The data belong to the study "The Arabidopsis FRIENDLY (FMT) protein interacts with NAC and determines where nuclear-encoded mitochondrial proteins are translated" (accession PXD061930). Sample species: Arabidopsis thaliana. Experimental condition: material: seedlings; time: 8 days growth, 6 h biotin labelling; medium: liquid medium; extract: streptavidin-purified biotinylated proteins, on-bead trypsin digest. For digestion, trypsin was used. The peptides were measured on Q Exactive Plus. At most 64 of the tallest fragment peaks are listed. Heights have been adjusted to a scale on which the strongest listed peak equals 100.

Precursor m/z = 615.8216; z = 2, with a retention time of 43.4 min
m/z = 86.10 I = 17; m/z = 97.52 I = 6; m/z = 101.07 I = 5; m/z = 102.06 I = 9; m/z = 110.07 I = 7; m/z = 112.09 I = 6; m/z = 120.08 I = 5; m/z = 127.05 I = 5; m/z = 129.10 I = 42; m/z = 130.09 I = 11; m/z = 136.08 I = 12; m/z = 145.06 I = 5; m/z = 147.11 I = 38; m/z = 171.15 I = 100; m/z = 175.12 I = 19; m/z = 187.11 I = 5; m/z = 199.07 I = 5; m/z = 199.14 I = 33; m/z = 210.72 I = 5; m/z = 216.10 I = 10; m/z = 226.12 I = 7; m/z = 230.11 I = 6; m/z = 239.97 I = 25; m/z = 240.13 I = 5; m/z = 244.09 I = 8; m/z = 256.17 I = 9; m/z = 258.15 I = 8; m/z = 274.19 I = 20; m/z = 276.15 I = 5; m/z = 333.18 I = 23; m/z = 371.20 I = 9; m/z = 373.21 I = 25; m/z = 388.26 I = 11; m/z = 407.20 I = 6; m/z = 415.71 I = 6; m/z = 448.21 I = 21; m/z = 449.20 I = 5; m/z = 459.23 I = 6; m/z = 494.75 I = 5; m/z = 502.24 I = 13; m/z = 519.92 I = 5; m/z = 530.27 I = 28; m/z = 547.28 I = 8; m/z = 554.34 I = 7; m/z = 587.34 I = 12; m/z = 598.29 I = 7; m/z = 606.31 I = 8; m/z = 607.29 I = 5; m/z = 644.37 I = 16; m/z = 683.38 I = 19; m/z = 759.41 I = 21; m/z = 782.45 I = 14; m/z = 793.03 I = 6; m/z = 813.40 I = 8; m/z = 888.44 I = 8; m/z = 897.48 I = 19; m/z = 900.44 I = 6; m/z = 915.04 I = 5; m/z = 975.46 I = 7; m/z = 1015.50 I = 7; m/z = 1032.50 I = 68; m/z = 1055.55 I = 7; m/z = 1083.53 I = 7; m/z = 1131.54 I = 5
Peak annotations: 171.15 [a2], 1032.50 [y10], 129.10 [y1-H2O], 147.11 [y1], 199.14 [b2], 759.41 [y7], 86.10 [imm L/I], 644.37 [y6], 587.34 [y5], 388.26 [y3], 130.09 [y1-NH3], 102.06 [imm E], 256.17 [b3], 258.15 [y2-NH3], 888.44 [y8], 244.09 [internal N(deam)GA], 975.46 [y9], 127.05 [internal GS-H2O], 101.07 [imm Q], 145.06 [internal GS]
Peptide: VVGSEN(deam)GAQLQK
Conf.: firm, 99%
Mods: deamidation on N6
Precursor mass error: +2.8 ppm
Intensity explained: 50%
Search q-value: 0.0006
Neutral mass: 1229.629 Da
Order taken from the database: A8-Q9, L10-Q11